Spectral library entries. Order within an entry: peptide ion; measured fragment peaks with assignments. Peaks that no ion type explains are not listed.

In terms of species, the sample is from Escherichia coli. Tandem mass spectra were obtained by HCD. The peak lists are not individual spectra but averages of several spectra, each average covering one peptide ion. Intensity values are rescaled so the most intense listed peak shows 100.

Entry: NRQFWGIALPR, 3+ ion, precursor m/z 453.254
101.072 13 imm Q
120.082 100 imm F
159.093 41 imm W
175.120 24 y1
255.146 15 y2-NH3
272.173 18 y2
385.258 10 y3
399.213 11 b3
456.296 50 y4
518.288 12 a4
546.281 22 b4
626.403 36 y6
789.385 26 b6
Chance of being right: 0.99

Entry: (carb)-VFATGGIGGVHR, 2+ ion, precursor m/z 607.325
86.098 21 imm L/I
115.088 18 a1
120.082 100 imm F
143.083 24 b1
175.120 14 y1
219.115 6 FA internal
290.152 46 b2
312.181 4 y2
320.162 4 FAT internal
361.189 18 b3
418.234 4 y9-H2O 2+
427.241 6 y9 2+
453.753 4 y10-H2O 2+
525.293 23 y5
527.286 5 y11-H2O 2+
536.292 5 y11 2+
638.380 4 y6
695.399 13 y7
752.422 37 y8
853.470 35 y9
924.508 20 y10
1071.575 7 y11
Chance of being right: 0.99

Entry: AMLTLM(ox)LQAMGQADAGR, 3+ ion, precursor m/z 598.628
203.085 39 b2
232.141 16 y2
245.132 10 ML internal
303.178 59 y3
316.169 21 b3
328.171 13 MLT-H2O internal
346.180 13 MLT internal
399.207 54 b4-H2O
417.217 33 b4
418.209 25 y4
489.242 25 y5
512.291 39 b5-H2O
617.302 18 y6
674.322 91 y7
805.363 71 y8
876.399 95 y9
986.453 11 y10-H2O
987.438 32 y10-NH3
1004.459 86 y10
1005.461 100 y10 13C
1117.543 78 y11
Chance of being right: 0.99

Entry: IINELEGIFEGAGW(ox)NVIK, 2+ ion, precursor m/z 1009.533
147.113 26 y1
199.180 51 a2
227.176 48 b2
244.092 67 NE internal
260.197 41 y2
341.220 32 b3
453.232 24 b4-NH3
470.261 75 b4
473.308 26 y4
486.217 29 NELE internal
732.410 26 y6
769.415 26 b7
860.468 51 y8
989.505 29 y9
1136.574 100 y10
1249.656 20 y11
1306.681 75 y12
1435.723 48 y13
1548.814 21 y14
Chance of being right: 0.99